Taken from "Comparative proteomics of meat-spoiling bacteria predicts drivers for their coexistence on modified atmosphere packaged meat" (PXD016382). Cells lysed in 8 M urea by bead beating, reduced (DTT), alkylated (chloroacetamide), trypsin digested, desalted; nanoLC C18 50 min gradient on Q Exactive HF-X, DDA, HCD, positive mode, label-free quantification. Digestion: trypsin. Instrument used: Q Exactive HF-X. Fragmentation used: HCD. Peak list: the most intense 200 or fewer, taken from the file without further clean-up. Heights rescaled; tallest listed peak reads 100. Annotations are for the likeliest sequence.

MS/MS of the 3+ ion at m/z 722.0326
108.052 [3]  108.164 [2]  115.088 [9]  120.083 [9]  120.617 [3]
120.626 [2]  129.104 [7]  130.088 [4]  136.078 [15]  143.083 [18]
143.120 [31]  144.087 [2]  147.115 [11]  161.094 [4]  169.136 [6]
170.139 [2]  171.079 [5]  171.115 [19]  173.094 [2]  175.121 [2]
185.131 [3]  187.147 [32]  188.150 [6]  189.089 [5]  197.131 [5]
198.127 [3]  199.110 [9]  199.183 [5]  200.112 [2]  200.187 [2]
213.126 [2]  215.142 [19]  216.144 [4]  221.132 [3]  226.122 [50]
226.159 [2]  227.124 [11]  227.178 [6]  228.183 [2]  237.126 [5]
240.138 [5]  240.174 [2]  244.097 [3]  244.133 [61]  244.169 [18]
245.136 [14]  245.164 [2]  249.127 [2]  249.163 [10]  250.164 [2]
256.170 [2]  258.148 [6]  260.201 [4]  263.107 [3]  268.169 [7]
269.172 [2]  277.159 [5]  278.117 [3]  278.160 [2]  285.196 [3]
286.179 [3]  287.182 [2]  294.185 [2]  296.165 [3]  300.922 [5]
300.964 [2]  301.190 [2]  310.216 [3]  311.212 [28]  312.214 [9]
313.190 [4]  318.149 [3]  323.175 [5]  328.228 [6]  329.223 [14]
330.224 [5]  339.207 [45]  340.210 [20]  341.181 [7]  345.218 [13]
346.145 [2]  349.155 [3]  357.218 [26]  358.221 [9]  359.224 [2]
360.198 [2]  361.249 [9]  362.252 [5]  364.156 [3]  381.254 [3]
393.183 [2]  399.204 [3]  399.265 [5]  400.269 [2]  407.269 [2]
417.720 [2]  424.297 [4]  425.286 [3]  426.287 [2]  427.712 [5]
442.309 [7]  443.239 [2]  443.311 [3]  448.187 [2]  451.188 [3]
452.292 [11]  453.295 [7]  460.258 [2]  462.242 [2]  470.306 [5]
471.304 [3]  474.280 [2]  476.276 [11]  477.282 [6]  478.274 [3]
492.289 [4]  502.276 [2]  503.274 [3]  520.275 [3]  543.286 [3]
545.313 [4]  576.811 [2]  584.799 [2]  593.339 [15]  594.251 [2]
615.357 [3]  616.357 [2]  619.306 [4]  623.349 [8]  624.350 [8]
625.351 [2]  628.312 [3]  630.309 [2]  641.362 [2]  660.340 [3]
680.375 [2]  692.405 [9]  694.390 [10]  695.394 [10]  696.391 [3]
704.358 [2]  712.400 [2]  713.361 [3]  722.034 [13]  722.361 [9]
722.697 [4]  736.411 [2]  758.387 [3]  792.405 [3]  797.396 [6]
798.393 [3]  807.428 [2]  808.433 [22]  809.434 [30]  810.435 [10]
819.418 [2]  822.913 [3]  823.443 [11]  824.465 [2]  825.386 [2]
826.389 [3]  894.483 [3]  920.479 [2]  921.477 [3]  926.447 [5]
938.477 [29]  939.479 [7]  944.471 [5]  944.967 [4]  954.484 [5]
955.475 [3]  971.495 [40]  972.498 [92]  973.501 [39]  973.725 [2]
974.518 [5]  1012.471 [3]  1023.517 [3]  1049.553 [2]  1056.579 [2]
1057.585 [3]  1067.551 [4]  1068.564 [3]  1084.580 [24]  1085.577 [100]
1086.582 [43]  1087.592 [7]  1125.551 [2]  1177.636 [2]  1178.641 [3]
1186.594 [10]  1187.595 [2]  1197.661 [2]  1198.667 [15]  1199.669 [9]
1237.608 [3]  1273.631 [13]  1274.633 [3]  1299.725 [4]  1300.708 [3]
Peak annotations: 120.083 [imm F]; 136.078 [imm Y]; 175.121 [y1]; 249.163 [a2]; 250.164 [a2 13C]; 277.159 [b2]; 278.160 [b2 13C]; 399.204 [y6 2+]; 502.276 [b4-H2O]; 545.313 [y4]; 576.811 [y9 2+]; 660.340 [y5]; 722.034 [precursor 3+]; 758.387 [y12 2+]; 797.396 [y6]; 798.393 [y6 13C]; 822.913 [y13 2+]; 926.447 [y7]; 944.471 [y15 2+]; 944.967 [y15 2+ 13C]; 1012.471 [b8]
Top hit: YLDKEFTDILEHDLQER
Match confidence: high
Not ruled out: none
PTMs: none
Calculated monoisotopic mass: 2163.0484 Da
Error: +12.7 ppm
Bond coverage: 9 of 16
Protein's organism: Carnobacterium maltaromaticum
Order not fixed by the main ion series: Y1-L2, D3-K4, F6-D8, L14-E16
Likely also present: AATILYNAFDTIK, charge 2, m/z 720.90; its peaks: 143.083 [b2]; 147.115 [y1]; 244.133 [b3]; 260.201 [y2]; 357.218 [b4]; 361.249 [y3]; 470.306 [b5]; 476.276 [y4]; 623.349 [y5]; 694.390 [y6]; 808.433 [y7]; 971.495 [y8]; 1084.580 [y9]; 1197.661 [y10]